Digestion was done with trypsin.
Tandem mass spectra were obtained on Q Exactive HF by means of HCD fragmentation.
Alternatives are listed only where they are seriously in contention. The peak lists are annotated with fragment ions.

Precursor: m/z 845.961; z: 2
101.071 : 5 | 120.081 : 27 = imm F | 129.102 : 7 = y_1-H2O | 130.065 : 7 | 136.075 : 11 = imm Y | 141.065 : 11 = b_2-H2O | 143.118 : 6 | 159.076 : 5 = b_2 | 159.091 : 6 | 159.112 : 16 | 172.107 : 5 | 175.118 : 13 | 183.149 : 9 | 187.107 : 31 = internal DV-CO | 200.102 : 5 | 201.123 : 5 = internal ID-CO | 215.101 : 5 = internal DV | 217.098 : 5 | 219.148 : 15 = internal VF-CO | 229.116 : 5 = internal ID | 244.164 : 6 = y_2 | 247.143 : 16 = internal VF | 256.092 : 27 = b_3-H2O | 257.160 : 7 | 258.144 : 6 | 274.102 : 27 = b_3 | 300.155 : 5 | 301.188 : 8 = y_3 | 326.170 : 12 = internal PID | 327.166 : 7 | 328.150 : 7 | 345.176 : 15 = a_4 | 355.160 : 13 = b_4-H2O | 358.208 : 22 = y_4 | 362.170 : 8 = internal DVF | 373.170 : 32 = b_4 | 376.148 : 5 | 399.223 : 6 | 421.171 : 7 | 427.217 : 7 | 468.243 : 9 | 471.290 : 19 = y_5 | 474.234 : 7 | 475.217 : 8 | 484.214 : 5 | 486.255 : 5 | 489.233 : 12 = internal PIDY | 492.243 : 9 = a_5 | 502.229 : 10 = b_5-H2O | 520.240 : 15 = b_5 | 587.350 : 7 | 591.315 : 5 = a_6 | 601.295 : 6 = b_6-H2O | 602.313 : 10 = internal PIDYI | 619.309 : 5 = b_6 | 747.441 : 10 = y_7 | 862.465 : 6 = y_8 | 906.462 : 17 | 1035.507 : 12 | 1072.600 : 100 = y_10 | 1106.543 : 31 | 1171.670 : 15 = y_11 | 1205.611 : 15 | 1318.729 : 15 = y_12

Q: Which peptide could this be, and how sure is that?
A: GTDVFVPIDYIIGGPK
Match probability: 90%

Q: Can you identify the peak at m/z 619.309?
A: The peak at m/z 619.309 is assigned to b_6, which represents the first 6 residues (GTDVFV), charge 1+.

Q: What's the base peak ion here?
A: mz=1072.600; ion=y_10; description=the last 10 residues (PIDYIIGGPK), charge 1+

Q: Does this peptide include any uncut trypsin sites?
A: The peptide contains none.

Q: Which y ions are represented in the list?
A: y2, y3, y4, y5, y7, y8, y10, y11 and y12.